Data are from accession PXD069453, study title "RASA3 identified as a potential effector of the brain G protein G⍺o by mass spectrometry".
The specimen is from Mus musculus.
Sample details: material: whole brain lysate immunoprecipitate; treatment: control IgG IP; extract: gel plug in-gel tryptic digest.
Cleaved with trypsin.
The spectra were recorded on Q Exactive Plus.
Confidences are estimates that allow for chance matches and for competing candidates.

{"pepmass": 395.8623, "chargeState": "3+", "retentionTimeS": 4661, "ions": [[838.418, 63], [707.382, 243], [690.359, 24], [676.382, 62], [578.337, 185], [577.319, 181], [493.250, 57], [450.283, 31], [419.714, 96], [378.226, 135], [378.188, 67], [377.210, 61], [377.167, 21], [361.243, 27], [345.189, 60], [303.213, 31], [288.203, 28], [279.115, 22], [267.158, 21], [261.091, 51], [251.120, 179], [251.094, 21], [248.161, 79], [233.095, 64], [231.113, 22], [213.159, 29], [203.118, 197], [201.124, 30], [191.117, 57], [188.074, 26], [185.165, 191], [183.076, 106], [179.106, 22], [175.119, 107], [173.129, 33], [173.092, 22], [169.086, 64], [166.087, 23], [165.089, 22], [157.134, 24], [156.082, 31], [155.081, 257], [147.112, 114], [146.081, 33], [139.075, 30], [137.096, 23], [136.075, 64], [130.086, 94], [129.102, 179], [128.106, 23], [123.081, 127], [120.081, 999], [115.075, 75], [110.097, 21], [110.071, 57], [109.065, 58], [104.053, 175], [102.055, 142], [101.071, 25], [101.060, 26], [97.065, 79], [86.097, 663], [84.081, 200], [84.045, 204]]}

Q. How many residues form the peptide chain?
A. It has 9 residues.

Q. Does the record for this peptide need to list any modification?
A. No, there is none to report.

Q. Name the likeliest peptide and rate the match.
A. EAFMEQFRK
ID confidence: 0.99

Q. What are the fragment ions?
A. 84.045 [immonium E-H2O], 84.081 [immonium K-NH3], 101.071 [immonium Q], 102.055 [a1], 104.053 [immonium M], 120.081 [immonium F], 129.102 [y1-H2O], 130.086 [y1-NH3], 147.112 [y1], 173.092 [a2], 183.076 [b2-H2O], 303.213 [y2], 345.189 [y5-H2O^2], 419.714 [y6^2], 450.283 [y3], 493.250 [y7^2], 578.337 [y4], 690.359 [y5-NH3], 707.382 [y5], 838.418 [y6]

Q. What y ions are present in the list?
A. y1, y2, y3, y4, y5, y6 and y7.

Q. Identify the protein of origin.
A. Tubulin gamma-1 chain (Tubg1, P83887), residues 402 to 410.

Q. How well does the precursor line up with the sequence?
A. Theoretical m/z 395.8622; mass error +0.2 ppm.